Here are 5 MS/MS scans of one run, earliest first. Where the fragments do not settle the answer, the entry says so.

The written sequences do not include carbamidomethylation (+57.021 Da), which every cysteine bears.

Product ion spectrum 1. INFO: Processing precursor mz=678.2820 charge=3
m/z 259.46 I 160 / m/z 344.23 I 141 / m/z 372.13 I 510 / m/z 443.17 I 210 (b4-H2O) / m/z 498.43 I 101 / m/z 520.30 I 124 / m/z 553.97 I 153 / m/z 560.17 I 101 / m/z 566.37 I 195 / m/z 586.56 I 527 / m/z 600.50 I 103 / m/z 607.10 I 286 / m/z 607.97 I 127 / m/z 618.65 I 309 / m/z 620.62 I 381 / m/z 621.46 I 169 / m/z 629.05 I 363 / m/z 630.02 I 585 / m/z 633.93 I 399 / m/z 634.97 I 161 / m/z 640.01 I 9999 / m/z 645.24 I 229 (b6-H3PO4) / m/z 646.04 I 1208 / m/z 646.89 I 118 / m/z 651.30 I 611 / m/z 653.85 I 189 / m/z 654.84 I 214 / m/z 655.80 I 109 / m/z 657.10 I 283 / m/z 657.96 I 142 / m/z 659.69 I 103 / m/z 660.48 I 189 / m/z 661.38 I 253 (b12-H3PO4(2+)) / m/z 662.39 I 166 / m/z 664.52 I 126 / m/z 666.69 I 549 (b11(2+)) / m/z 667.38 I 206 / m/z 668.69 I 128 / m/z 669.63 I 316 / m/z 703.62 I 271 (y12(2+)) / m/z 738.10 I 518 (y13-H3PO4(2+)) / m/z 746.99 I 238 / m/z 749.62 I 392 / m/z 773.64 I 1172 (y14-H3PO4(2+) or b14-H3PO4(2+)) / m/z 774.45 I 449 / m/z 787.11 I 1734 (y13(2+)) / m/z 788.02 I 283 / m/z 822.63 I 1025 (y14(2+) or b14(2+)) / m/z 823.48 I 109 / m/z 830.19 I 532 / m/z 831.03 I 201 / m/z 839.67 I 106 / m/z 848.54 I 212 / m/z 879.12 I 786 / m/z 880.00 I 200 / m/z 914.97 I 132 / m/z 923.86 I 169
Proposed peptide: EM(ox)LAS(ph)DDEEESSPKIEK
Confidence in the match: 0.65
Alternative assignments: EM(ox)LASDDEEESS(ph)PKIEK - 0.20; EM(ox)LASDDEEES(ph)SPKIEK - 0.05
Protein: Nexilin (Nexn, Q7TPW1)
Position in protein: 12-28
Organism: Mus musculus
Precursor neutral mass: 2031.824 Da

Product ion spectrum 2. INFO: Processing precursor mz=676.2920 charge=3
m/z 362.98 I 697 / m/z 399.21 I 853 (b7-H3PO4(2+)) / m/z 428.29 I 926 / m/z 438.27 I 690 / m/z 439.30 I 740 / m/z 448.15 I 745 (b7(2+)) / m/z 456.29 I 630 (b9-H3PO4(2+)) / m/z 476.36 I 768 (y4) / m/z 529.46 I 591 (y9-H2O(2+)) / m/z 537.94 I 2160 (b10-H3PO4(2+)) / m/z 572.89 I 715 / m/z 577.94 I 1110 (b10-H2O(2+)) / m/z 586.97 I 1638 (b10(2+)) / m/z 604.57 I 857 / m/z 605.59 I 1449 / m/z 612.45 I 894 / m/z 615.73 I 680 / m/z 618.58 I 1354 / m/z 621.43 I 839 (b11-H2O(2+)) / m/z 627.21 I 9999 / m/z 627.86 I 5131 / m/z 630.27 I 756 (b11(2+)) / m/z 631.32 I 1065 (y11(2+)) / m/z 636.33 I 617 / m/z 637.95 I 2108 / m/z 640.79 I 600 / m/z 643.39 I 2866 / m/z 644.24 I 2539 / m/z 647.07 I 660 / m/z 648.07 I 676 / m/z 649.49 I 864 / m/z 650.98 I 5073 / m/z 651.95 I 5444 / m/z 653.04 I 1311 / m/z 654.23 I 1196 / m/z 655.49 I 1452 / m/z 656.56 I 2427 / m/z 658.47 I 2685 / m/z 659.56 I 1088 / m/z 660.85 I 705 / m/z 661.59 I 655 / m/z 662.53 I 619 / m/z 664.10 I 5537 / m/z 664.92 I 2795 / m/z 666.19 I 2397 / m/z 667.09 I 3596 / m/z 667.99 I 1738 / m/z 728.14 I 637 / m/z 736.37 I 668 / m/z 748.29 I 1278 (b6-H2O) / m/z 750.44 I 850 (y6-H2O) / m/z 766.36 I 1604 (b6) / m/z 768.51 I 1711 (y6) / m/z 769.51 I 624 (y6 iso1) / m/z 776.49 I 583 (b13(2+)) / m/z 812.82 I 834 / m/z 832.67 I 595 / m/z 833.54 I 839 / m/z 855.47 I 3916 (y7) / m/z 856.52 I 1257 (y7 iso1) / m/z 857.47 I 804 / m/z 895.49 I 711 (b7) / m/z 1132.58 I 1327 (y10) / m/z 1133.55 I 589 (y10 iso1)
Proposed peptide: TTRT(ph)PEEGGYSYEISEK
Confidence in the match: 0.65
Alternative assignments: TT(ph)RTPEEGGYSYEISEK - 0.15; T(ph)TRTPEEGGYSYEISEK - 0.15
Protein: Microtubule-associated protein 1B (Map1b, P14873)
Position in protein: 1942-1958
Organism: Mus musculus
Precursor neutral mass: 2025.854 Da

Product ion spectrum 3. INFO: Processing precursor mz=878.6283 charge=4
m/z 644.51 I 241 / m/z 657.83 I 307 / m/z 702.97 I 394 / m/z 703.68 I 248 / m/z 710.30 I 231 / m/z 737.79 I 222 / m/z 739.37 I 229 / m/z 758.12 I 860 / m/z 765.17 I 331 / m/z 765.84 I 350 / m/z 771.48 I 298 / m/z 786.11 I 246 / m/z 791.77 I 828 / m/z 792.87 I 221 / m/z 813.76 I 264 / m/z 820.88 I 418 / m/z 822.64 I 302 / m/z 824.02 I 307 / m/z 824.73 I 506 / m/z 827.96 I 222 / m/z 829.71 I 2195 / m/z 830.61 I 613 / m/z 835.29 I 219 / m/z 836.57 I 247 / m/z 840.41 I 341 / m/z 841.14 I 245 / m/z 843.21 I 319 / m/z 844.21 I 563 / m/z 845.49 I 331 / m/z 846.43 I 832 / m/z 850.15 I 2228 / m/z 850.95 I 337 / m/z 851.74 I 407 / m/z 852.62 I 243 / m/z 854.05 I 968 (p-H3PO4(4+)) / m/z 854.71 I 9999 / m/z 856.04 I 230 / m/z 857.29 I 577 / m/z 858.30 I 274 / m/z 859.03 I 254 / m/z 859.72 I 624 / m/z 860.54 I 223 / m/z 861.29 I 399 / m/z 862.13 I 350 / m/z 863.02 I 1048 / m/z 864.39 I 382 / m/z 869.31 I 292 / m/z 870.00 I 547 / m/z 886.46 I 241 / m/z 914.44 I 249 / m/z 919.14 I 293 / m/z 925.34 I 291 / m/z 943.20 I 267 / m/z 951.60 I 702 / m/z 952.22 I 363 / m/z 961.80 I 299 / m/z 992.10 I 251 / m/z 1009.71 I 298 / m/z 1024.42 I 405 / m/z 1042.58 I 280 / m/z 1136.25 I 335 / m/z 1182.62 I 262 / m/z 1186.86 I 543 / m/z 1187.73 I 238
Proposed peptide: (pyro)-QKSDAEEDGVTGS(ph)QDEEDSKPKAEEDEILNR
Confidence in the match: 0.35
Alternative assignments: (pyro)-QKSDAEEDGVTGSQDEEDS(ph)KPKAEEDEILNR - 0.30; (pyro)-QKSDAEEDGVT(ph)GSQDEEDSKPKAEEDEILNR - 0.15
Protein: Calnexin (Canx, P35564)
Position in protein: 551-581
Organism: Mus musculus
Precursor neutral mass: 3510.484 Da

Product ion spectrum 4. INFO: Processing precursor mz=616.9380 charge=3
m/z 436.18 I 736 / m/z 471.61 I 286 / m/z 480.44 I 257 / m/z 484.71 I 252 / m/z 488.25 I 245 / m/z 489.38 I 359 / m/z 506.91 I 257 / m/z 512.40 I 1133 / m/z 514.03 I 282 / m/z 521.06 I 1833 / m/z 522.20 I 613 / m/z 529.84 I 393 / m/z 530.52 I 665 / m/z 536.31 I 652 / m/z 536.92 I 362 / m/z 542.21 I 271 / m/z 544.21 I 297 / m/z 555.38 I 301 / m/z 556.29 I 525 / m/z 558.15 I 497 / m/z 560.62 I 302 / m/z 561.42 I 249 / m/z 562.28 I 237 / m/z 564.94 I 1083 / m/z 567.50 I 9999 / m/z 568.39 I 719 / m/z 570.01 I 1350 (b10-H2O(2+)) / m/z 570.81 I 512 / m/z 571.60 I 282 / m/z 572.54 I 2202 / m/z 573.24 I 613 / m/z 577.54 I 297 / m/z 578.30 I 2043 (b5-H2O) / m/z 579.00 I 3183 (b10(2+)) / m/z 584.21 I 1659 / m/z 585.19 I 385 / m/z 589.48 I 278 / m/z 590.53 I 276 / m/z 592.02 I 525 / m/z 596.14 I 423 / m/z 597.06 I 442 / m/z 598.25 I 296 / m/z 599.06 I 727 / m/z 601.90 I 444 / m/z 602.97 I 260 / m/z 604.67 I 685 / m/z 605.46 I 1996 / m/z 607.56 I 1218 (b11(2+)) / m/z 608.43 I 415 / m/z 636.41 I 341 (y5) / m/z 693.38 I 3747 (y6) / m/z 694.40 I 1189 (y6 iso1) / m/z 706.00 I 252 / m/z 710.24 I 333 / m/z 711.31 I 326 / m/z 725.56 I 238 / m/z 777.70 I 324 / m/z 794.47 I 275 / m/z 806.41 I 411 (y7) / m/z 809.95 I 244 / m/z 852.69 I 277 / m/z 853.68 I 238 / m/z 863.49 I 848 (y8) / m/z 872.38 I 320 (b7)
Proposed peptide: GSS(ph)QREFNGLGDCLTK
Confidence in the match: 0.60
Alternative assignments: GS(ph)SQREFNGLGDCLTK - 0.40
Protein: ADP/ATP translocase 1 (Slc25a4, P48962)
Position in protein: 148-163
Organism: Mus musculus
Precursor neutral mass: 1847.792 Da

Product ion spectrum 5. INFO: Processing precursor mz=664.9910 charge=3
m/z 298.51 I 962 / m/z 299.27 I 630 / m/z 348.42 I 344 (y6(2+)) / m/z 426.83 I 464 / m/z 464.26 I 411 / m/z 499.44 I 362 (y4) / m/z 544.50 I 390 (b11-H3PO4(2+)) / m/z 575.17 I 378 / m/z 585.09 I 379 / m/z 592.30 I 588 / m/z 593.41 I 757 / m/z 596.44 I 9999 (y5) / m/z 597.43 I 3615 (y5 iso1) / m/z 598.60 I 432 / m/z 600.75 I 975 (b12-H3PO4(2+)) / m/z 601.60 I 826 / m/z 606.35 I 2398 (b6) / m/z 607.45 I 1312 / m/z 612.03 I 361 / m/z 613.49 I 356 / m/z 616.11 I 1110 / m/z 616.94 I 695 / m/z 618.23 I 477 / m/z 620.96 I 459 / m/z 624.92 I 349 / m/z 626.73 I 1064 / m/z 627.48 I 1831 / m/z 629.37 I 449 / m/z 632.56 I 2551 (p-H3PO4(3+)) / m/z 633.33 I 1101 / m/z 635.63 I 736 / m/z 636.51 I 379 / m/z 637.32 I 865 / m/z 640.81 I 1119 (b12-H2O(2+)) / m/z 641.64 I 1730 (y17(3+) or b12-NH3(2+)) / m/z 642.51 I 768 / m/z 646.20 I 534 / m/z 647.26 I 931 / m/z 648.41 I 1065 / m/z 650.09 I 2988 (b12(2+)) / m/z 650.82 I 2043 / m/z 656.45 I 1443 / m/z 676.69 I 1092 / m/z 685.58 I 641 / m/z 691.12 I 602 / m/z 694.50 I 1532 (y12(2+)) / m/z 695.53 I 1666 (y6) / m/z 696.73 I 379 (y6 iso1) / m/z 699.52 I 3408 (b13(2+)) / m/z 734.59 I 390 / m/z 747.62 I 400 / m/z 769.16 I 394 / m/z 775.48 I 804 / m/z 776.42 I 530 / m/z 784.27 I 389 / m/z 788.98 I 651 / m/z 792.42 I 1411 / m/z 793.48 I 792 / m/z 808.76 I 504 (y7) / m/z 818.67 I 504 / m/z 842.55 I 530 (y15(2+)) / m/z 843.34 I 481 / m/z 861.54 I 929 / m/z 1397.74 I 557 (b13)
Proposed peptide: AAS(ph)PAKPSS(ph)LDLVPNLPR
Confidence in the match: 0.60
Alternative assignments: AAS(ph)PAKPS(ph)SLDLVPNLPR - 0.35
Protein: Synaptopodin (Synpo, Q8CC35)
Position in protein: 831-848
Organism: Mus musculus
Precursor neutral mass: 1991.951 Da

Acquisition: The biological source of the sample is Mus musculus. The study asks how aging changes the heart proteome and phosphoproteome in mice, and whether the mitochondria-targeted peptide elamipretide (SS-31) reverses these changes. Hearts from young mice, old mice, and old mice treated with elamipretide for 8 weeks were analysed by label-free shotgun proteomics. Experimental condition: material: heart; extract: phosphopeptide enrichment (Fe-IMAC); method: LTQ Orbitrap Velos, CID ion trap MS/MS. Protein cleavage by trypsin. Fragmentation mode: CID. Low-resolution MS/MS; allow 0.5 m/z on fragment masses.